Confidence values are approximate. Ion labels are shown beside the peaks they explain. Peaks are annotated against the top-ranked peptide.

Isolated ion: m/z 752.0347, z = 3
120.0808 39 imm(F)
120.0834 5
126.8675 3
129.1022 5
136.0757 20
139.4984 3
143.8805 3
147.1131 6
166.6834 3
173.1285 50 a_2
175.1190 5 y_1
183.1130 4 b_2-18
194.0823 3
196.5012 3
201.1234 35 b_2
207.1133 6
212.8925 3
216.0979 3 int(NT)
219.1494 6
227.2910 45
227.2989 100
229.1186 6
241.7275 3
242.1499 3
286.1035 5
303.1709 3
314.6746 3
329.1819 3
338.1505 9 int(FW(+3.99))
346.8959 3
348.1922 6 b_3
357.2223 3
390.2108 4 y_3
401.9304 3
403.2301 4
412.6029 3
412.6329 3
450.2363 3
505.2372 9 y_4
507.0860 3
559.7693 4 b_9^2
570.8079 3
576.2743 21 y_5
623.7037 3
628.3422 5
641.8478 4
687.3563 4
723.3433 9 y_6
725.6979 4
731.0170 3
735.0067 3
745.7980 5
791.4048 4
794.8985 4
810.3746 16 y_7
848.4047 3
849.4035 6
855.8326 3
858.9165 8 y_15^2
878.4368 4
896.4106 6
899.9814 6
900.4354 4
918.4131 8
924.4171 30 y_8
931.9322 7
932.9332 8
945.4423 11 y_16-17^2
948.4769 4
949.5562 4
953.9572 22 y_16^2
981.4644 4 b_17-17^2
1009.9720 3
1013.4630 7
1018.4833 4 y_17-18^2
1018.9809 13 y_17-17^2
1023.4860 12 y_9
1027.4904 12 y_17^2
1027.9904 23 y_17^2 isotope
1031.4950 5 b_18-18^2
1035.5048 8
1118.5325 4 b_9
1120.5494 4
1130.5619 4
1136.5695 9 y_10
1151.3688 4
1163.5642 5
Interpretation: SLFW(+3.99)ENSHLLVNSFADNTR (fairly high, 90%)
Modified residues: oxidation to kynurenine on W4; Monoisotopic mass: 2253.0814 Da; Matched intensity: 48%; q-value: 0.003; Neutral mass: 2253.082 Da

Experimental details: The sample was prepared from Homo sapiens. The proteins underwent trypsin digestion. The spectra come from Orbitrap Exploris 480, and fragmentation was by HCD.